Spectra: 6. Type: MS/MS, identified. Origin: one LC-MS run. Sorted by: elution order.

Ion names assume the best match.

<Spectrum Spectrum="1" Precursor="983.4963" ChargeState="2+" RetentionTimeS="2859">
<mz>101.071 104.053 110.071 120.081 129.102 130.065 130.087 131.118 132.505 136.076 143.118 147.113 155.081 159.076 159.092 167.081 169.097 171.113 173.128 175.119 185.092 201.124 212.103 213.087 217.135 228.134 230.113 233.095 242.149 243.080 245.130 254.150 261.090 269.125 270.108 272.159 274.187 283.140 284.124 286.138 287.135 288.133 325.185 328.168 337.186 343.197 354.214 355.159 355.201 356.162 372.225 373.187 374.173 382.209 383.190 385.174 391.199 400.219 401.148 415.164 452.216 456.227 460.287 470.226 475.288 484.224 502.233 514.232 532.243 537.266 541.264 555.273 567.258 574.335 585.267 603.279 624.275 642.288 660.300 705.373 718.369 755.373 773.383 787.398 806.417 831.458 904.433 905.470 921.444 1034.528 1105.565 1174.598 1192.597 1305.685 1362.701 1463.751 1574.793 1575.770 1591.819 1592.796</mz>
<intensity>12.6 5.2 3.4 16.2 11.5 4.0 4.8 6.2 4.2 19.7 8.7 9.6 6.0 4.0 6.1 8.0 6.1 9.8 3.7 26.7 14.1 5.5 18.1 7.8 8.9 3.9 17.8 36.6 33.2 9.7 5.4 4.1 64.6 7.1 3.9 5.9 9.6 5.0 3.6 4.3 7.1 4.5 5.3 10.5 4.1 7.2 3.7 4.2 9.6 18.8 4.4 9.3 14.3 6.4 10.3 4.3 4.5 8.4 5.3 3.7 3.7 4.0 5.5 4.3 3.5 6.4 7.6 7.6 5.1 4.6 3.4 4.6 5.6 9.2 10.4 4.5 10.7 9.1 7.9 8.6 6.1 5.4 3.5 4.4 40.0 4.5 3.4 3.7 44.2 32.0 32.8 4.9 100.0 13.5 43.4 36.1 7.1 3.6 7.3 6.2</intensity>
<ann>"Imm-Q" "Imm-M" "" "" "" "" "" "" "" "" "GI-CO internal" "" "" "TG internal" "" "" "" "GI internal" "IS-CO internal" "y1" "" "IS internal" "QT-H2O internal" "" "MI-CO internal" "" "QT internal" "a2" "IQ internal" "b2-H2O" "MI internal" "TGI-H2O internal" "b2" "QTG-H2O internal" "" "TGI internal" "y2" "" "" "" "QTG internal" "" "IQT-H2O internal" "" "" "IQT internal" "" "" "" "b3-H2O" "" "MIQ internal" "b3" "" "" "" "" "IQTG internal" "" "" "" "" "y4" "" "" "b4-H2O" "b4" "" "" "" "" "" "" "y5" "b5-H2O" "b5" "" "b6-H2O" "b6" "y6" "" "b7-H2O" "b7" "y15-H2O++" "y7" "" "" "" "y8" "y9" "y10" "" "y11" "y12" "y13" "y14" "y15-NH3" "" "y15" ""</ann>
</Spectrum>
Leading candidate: EMIQTGISAIDTMNSVVR with an M+1 precursor
Chance of being right: 99%
Other candidates: none
Molecular formula: C81H141N23O29S2

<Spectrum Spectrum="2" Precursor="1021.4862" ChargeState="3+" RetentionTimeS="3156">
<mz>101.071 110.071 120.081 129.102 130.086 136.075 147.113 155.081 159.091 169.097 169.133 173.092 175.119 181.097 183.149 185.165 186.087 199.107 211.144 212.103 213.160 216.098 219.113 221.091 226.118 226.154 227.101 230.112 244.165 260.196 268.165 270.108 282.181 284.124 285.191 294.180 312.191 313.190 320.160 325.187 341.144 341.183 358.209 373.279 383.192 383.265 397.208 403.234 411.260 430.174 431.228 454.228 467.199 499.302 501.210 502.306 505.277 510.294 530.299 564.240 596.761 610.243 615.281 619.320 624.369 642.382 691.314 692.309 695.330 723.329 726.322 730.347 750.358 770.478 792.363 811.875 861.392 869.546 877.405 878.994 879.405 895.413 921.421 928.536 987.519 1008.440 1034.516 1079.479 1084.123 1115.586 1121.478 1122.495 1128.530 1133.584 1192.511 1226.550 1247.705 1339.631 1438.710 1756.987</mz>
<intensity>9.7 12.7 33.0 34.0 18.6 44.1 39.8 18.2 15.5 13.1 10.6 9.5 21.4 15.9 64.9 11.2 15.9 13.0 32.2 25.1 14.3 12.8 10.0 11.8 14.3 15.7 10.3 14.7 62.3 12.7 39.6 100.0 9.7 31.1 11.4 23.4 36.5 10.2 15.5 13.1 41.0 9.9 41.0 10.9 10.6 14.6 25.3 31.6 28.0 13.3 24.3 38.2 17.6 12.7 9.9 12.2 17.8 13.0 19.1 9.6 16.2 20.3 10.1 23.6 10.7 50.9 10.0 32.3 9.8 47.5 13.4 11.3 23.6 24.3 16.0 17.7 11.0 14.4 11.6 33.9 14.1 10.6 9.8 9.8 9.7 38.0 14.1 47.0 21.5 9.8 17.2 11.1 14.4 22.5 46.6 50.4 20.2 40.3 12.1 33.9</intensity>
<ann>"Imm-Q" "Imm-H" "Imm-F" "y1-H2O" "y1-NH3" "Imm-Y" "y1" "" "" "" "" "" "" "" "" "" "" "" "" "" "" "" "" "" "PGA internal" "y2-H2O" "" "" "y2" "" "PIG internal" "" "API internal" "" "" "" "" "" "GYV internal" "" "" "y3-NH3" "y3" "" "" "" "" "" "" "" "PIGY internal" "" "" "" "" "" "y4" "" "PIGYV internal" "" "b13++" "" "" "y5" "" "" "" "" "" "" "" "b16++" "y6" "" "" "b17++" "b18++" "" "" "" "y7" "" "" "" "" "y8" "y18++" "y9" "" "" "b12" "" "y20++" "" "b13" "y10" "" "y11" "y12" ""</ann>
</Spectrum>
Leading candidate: SNSGHPGAPMGQAPIGYVLFAEEMNFNPK with an M+2 precursor
Chance of being right: 99%
Other candidates: none
Molecular formula: C136H202N36O41S2

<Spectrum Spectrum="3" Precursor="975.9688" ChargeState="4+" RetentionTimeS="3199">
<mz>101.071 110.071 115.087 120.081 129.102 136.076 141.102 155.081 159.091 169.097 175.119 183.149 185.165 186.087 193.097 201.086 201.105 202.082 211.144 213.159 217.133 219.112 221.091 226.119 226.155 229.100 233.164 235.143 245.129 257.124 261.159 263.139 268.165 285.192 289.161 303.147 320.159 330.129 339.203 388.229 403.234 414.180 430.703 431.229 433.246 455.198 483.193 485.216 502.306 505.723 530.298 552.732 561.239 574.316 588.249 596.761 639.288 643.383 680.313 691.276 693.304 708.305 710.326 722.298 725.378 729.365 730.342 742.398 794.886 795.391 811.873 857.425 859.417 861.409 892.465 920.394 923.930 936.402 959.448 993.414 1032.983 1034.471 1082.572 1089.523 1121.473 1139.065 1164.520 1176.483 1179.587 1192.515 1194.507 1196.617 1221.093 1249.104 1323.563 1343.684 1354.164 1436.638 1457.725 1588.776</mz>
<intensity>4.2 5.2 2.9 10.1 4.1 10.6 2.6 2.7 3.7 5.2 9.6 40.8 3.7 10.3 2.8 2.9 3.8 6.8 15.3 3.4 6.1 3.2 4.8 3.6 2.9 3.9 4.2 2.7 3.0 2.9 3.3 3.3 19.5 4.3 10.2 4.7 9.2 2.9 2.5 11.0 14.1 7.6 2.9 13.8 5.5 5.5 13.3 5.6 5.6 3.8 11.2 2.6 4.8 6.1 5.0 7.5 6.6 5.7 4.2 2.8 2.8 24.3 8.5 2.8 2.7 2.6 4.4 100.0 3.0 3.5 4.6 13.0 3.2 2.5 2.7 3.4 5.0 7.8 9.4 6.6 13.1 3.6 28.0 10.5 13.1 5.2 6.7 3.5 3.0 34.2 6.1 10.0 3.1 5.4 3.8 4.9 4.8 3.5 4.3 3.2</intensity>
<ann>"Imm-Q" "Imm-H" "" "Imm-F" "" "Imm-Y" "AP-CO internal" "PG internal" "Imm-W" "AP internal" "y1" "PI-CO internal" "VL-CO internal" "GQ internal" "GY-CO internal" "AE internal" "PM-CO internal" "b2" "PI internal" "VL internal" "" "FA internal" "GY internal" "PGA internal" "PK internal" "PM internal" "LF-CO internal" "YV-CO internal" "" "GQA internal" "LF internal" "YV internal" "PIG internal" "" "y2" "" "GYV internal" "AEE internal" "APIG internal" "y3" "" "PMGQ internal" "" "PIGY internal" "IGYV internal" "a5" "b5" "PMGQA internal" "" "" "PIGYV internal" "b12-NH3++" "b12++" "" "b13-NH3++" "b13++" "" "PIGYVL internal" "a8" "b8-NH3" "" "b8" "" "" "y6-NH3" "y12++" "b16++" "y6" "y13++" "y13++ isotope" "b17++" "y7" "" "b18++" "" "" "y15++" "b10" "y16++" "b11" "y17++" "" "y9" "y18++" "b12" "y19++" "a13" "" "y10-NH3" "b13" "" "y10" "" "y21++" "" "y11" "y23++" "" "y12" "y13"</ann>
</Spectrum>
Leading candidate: SNSGHPGAPMGQAPIGYVLFAEEMNFNPKDPAWVNR with an M+2 precursor
Chance of being right: 99%
Other candidates: none
Molecular formula: C174H256N48O51S2

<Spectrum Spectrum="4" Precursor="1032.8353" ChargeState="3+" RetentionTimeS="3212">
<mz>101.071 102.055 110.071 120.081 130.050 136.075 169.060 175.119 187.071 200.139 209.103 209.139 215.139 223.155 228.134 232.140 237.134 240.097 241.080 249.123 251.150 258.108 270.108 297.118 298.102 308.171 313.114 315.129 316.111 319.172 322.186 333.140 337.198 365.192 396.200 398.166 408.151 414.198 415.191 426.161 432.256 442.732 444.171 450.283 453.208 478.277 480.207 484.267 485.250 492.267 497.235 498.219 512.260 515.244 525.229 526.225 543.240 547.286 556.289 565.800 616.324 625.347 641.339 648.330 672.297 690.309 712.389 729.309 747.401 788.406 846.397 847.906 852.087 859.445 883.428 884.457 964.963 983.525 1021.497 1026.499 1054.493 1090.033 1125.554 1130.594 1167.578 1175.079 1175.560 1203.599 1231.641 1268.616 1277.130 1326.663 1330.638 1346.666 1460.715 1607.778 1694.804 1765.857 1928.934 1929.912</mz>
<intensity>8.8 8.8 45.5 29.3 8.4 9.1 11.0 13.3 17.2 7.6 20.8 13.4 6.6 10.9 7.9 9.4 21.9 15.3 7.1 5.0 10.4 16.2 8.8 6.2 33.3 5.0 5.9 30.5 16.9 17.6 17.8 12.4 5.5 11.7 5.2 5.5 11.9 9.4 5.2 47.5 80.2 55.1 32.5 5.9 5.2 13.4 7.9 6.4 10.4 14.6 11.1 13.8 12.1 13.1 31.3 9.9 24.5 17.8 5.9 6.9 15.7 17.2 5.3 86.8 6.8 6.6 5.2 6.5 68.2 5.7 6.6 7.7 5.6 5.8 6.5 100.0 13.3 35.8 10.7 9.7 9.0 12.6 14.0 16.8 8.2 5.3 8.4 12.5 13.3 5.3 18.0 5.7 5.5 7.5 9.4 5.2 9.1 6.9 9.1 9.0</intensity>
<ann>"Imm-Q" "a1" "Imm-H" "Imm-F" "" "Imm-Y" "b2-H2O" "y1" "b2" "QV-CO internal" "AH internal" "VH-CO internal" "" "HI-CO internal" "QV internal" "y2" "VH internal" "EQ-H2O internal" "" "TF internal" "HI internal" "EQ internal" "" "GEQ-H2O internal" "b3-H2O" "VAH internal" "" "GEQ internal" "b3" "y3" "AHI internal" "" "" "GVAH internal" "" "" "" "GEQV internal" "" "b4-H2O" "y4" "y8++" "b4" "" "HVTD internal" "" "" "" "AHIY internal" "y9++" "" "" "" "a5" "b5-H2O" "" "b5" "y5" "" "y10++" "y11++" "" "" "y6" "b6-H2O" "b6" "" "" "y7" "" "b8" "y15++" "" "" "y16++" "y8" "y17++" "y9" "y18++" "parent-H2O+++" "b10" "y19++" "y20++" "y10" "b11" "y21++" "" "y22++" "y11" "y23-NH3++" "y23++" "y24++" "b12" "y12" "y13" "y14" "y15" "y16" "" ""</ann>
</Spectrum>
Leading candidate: EGEQVFGVAHIYASFNDTFVHVTDLSGR with an M+1 precursor
Chance of being right: 99%
Other candidates: none
Molecular formula: C139H203N37O44

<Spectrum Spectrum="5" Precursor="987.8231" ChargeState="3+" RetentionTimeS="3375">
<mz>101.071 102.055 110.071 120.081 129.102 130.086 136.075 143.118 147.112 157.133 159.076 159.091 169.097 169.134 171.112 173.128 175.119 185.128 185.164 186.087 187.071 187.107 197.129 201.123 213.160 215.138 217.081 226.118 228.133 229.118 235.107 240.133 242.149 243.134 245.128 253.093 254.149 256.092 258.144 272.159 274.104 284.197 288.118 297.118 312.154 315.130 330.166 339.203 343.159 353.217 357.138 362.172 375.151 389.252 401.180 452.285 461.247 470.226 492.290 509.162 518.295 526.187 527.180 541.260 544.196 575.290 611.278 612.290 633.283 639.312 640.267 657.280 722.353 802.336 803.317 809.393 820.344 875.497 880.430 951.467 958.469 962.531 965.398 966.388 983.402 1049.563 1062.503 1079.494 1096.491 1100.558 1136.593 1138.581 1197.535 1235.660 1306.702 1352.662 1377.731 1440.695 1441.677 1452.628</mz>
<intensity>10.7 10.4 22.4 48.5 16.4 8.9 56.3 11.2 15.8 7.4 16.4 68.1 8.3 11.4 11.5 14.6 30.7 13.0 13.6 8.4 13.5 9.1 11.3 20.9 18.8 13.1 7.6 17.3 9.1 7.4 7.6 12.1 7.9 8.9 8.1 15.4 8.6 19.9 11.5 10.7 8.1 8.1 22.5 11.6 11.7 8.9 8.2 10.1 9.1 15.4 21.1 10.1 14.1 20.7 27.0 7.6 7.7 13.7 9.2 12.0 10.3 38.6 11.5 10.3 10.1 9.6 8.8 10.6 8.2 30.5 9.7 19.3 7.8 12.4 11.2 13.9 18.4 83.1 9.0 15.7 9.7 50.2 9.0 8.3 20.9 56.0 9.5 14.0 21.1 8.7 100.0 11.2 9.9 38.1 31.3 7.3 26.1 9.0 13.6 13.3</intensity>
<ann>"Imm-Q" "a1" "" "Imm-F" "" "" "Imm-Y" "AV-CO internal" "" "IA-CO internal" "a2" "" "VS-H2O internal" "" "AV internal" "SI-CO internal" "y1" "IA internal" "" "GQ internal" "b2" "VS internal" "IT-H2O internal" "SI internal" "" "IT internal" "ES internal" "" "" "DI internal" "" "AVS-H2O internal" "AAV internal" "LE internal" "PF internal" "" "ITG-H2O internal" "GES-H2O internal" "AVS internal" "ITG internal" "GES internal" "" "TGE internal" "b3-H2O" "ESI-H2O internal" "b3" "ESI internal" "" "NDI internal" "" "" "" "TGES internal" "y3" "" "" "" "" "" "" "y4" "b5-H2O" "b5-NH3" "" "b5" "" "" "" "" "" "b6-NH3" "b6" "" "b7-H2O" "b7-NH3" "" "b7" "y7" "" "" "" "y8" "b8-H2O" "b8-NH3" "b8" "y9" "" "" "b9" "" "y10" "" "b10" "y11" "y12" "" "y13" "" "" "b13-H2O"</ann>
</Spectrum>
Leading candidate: EGQNDIYYITGESIAAVSSSPFLETLR with an M+1 precursor
Chance of being right: 99%
Other candidates: none
Molecular formula: C131H202N32O46

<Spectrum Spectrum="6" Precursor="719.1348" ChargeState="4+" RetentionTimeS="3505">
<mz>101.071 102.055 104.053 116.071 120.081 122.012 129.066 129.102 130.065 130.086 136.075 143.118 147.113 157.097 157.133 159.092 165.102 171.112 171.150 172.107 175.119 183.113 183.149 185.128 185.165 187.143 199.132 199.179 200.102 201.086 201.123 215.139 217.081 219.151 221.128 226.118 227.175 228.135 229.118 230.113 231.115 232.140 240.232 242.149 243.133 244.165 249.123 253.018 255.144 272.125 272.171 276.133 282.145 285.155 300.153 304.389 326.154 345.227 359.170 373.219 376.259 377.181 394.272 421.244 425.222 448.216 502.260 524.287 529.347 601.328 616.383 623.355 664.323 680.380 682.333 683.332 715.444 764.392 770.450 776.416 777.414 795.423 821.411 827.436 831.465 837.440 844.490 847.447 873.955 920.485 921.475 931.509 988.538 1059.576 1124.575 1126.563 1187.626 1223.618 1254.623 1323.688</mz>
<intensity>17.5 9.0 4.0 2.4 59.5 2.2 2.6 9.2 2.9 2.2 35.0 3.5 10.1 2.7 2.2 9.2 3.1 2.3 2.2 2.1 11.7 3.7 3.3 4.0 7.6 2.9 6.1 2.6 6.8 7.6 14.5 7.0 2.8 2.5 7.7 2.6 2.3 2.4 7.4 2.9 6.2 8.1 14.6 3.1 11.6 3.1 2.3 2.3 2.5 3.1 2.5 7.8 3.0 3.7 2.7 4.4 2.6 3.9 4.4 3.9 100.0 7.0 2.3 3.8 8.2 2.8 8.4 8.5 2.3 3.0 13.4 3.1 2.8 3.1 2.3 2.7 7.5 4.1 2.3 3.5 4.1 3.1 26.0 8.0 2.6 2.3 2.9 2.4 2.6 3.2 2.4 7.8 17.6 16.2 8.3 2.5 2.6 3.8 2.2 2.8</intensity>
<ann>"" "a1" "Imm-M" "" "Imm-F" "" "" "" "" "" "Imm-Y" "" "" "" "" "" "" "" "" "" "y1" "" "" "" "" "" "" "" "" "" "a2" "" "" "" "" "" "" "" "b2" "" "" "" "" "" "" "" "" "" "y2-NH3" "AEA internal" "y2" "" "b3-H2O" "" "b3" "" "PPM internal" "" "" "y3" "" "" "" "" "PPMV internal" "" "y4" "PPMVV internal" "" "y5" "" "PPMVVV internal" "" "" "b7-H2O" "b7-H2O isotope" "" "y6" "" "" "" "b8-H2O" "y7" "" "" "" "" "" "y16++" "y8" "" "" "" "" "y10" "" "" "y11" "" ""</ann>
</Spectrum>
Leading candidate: EVAEAVTILEAPPMVVVGFVGYVETPR with an M+1 precursor
Chance of being right: 99%
Other candidates: none
Molecular formula: C132H210N30O39S

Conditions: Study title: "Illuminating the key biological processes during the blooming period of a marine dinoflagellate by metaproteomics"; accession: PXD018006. Sample from Prorocentrum donghaiense. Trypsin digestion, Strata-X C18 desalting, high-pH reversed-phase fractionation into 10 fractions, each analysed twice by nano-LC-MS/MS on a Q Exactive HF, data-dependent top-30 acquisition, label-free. Conditions of this sample: material: cells (field phytoplankton); setting: coastal sea, dinoflagellate bloom area; extract: tryptic peptides, high-pH reversed-phase fraction. Proteolysis: trypsin. Instrument: Q Exactive HF, HCD.